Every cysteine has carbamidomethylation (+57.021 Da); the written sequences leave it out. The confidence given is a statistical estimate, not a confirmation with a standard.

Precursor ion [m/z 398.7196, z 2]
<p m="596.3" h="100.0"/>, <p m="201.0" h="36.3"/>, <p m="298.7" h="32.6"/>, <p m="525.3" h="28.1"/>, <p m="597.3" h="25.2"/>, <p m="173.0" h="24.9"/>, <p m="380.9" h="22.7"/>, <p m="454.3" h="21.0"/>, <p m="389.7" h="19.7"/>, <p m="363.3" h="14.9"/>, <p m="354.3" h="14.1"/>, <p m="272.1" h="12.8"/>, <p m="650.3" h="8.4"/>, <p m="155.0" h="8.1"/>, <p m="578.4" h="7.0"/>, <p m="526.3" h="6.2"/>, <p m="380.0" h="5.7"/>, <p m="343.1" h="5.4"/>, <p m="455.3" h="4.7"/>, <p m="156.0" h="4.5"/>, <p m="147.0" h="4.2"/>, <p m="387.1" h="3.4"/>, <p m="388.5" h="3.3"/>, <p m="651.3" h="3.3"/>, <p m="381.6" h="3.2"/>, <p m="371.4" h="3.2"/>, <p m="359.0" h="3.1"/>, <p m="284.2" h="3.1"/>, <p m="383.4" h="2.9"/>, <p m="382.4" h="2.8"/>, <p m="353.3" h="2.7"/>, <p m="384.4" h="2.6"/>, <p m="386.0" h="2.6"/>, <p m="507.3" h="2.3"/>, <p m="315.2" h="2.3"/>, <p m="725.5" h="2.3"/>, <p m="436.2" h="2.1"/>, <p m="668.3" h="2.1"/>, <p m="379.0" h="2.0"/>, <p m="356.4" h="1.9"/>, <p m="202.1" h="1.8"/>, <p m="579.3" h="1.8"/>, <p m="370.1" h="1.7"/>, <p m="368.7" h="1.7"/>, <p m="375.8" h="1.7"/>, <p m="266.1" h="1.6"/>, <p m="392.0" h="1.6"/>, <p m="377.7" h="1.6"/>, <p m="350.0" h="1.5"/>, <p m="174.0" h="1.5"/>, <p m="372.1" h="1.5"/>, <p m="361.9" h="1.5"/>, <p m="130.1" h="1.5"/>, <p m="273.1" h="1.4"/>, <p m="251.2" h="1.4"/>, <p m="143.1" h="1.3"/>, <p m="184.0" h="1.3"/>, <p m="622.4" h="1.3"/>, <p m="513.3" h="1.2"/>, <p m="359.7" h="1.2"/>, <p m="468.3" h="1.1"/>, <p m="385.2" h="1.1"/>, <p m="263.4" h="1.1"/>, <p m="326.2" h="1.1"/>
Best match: AEAAGLHK, probability 0.99
PTMs: none; Elemental formula: C34H57N11O11; Calculated mass: 795.4239 Da; Error: +0.9 ppm; Share of listed intensity explained: 77%; Bond coverage: 6 of 7; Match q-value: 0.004; Organism: Homo sapiens; Neutral mass: 795.425 Da
Fragment assignments:
y_6: 596.3
b_2: 201.0
y_6^2+: 298.7
y_5: 525.3
y_6 13C: 597.3
a_2: 173.0
y_4: 454.3
p-H2O^2+: 389.7
y_7^2+: 363.3
y_7-H2O^2+: 354.3
b_3: 272.1
b_7: 650.3
y_6-H2O: 578.4
y_5 13C: 526.3
b_4: 343.1
y_4 13C: 455.3
y_1: 147.0
b_7 13C: 651.3
y_2: 284.2
y_5-H2O: 507.3
y_7: 725.5
y_4-H2O: 436.2

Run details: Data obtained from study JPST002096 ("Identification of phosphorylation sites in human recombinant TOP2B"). Derived from Homo sapiens. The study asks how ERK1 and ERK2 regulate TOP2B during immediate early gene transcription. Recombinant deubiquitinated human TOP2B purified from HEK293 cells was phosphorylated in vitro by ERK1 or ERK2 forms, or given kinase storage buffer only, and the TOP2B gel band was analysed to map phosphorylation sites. Sample details: strain: HEK293 (protein source); material: recombinant deubiquitinated TOP2B protein, gel band; method: nano C18 LC-MS/MS, LTQ-Orbitrap Velos Pro, CID top-10. The protein sample was treated with trypsin for digestion. Ions fragmented via CID. Fragment tolerance: 0.5 m/z.